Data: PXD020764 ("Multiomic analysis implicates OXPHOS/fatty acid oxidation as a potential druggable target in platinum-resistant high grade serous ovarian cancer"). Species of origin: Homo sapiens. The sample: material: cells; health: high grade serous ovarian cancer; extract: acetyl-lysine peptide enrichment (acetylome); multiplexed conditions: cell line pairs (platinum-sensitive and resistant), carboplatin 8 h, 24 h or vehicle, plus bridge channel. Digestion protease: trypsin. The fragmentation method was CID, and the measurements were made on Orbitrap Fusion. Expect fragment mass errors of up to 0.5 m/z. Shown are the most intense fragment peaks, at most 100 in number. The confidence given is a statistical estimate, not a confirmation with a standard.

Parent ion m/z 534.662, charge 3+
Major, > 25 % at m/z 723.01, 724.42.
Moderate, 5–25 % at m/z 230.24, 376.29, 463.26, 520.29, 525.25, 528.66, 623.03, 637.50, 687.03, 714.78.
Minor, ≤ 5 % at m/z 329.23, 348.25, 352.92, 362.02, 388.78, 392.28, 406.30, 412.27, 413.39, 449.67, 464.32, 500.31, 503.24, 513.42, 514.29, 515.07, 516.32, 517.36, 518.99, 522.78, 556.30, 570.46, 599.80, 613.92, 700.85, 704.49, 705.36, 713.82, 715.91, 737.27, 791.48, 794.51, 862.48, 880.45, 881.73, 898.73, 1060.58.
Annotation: 376.29: y1, 463.26: y2, 464.32: y2 iso1, 516.32: y3-H2O, 525.25: b3-NH3, 528.66: p-H2O^3+, 570.46: b9^2+, 613.92: b10^2+, 637.50: y10^2+, 704.49: y4, 791.48: y5, 794.51: b6-NH3, 880.45: b7-H2O, 898.73: b7
Assignment: [TMT6plex]-VGRPTASK[Acetyl]ASK[TMT6plex]
Reliability: very high, 99%
PTMs: a TMT 6/10/11-plex tag on the N-terminus, acetylation on K8 and a TMT 6/10/11-plex tag on K11
Chemical formula: C64[13C]8H126N18[15N]2O20
Monoisotopic mass: 1600.9666 Da
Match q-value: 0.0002
Protein's organism: Homo sapiens
Observed mass: 1600.964 Da
Order taken from the database: G2-A6, K8-A9